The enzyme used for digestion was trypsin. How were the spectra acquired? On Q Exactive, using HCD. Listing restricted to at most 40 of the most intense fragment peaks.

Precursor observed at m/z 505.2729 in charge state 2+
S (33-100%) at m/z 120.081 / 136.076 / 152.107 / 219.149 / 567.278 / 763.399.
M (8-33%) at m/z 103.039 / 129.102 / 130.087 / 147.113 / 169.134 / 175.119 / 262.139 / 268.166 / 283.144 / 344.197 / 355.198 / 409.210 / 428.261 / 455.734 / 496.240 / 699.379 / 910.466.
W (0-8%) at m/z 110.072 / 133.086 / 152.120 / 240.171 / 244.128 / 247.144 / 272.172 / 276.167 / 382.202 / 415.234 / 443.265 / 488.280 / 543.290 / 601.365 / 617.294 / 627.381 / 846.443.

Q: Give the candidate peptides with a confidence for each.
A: VFK(+68.03)ASFDK (fairly confident, 90%)

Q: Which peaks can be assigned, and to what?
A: 147.113 -> y1, 262.139 -> y2, 409.210 -> y3, 496.240 -> y4, 567.278 -> y5, 763.399 -> y6, 382.202 -> y6(2+), 910.466 -> y7, 455.734 -> y7(2+), 247.144 -> b2, 443.265 -> b3, 129.102 -> y1-H2O, 130.087 -> y1-NH3, 244.128 -> y2-H2O, 219.149 -> a2, 240.171 -> internal K(+68.03)A-CO, 268.166 -> internal K(+68.03)A, 344.197 -> internal FK(+68.03), 355.198 -> internal K(+68.03)AS, 415.234 -> internal FK(+68.03)A, 120.081 -> Imm-F

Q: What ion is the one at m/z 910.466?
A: The peak at m/z 910.466 is the ion y7, which here means the last 7 residues (FKASFDK), charge 1+.

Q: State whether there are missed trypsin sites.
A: None were missed.

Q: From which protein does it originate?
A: 2-dehydro-3-deoxyphosphooctonate aldolase (kdsA, Q8XDE7), residues 53 to 60.